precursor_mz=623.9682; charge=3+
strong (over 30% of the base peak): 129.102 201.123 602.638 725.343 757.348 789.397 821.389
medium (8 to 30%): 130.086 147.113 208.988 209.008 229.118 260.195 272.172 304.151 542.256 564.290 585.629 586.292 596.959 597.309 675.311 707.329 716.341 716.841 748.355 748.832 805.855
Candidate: DLKAENLLLDADM[Oxidation]NIK plus a calcium ion in place of two protons (+37.947 Da), site not determined
Estimated confidence: 40%
Other contenders: something unlisted (60%)
Explained peaks: 129.102 y1-18 | 201.123 a2 | 757.348 y13^2 | 602.638 prec-64^3 | 821.389 y14^2 | 789.397 y14-64^2 | 725.343 y13-64^2 | 748.832 b13^2 | 130.086 y1-17 | 805.855 b14^2 | 585.629 y15^3 | 707.329 y6 | 260.195 y2 | 147.113 y1 | 675.311 b12^2 | 229.118 b2

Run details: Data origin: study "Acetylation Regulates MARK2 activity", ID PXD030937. The biological source of the sample is Homo sapiens. Sample conditions: strain: 293A; material: immunopurified MARK2 gel band from transfected cells; genotype: MARK2-K82R (kinase inactive) overexpression. The peptides come from proteins digested with trypsin. Instrument and fragmentation method: Q Exactive HF, HCD.